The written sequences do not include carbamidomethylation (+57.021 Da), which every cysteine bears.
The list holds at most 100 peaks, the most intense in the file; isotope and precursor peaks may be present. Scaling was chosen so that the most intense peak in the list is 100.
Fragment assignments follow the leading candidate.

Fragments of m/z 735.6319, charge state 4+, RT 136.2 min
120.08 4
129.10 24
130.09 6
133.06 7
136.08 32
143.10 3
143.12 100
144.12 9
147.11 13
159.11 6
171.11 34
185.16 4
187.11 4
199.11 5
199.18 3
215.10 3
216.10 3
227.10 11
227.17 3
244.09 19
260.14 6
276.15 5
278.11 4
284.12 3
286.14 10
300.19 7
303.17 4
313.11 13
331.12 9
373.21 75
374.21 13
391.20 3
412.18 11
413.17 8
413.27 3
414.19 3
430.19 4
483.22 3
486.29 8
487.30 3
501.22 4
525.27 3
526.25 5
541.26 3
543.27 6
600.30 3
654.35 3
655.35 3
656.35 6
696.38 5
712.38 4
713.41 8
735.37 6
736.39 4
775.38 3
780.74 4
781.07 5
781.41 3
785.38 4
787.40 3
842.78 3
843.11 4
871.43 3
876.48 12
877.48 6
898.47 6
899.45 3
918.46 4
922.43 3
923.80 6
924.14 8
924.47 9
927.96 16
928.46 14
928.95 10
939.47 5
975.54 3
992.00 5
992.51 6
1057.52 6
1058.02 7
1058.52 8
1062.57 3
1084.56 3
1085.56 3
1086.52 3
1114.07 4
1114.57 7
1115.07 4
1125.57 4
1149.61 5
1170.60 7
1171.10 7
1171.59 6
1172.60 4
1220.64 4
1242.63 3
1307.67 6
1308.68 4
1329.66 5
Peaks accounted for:
| m/z | ion |
|---|---|
| 129.10 | y1-18 |
| 130.09 | y1-17 |
| 136.08 | Imm-Y |
| 143.12 | a2 |
| 144.12 | a2 isotope |
| 147.11 | y1 |
| 171.11 | b2 |
| 187.11 | y3^2 |
| 199.11 | int. PE-28 |
| 199.18 | int. LL-28 |
| 215.10 | int. VD |
| 216.10 | int. QS |
| 227.10 | int. PE |
| 227.17 | int. LL |
| 244.09 | int. DQ |
| 260.14 | int. MK |
| 276.15 | y2 |
| 278.11 | int. YN |
| 284.12 | int. PDA |
| 286.14 | b3 |
| 300.19 | y5^2 |
| 313.11 | int. DQS-18 |
| 331.12 | int. DQS |
| 373.21 | y3 |
| 374.21 | y3 isotope |
| 391.20 | int. YNL |
| 413.27 | int. SVLL |
| 414.19 | b4 |
| 430.19 | int. VDQS |
| 483.22 | b5-18 |
| 486.29 | y4 |
| 487.30 | y4 isotope |
| 501.22 | b5 |
| 600.30 | b6 |
| 654.35 | y12^2 |
| 696.38 | y6-17 |
| 713.41 | y6 |
| 780.74 | y21^3 |
| 781.07 | y21^3 isotope |
| 781.41 | y21^3 2nd isotope |
| 842.78 | y23^3 |
| 843.11 | y23^3 isotope |
| 876.48 | y7 |
| 877.48 | y7 isotope |
| 923.80 | y25^3 |
| 924.14 | y25^3 isotope |
| 924.47 | y25^3 2nd isotope |
| 927.96 | y17^2 |
| 928.46 | y17^2 isotope |
| 928.95 | y17^2 2nd isotope |
| 939.47 | b18^2 |
| 975.54 | y8 |
| 992.00 | y18^2 |
| 992.51 | y18^2 isotope |
| 1057.52 | y19^2 |
| 1058.02 | y19^2 isotope |
| 1058.52 | y19^2 2nd isotope |
| 1062.57 | y9 |
| 1114.07 | b21^2 |
| 1114.57 | b21^2 isotope |
| 1115.07 | b21^2 2nd isotope |
| 1149.61 | y10 |
| 1170.60 | y21^2 |
| 1171.10 | y21^2 isotope |
| 1220.64 | y11 |
| 1307.67 | y12 |
| 1308.68 | y12 isotope |
Sequence: AVDQSVLLMKPDAELSASSVYNLLPEK with a sodium ion in place of a proton (+21.982 Da) (unlocalised) - highly likely, 90%
Protein match: Alpha-2-macroglobulin (A2M, P01023) | Residues: 599-625

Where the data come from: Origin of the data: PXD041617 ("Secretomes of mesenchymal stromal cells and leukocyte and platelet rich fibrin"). Taxon: Homo sapiens. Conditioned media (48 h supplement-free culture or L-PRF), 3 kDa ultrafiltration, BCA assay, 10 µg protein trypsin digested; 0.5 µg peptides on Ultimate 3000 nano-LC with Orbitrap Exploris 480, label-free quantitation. The protease here was trypsin. Peptides were fragmented with HCD.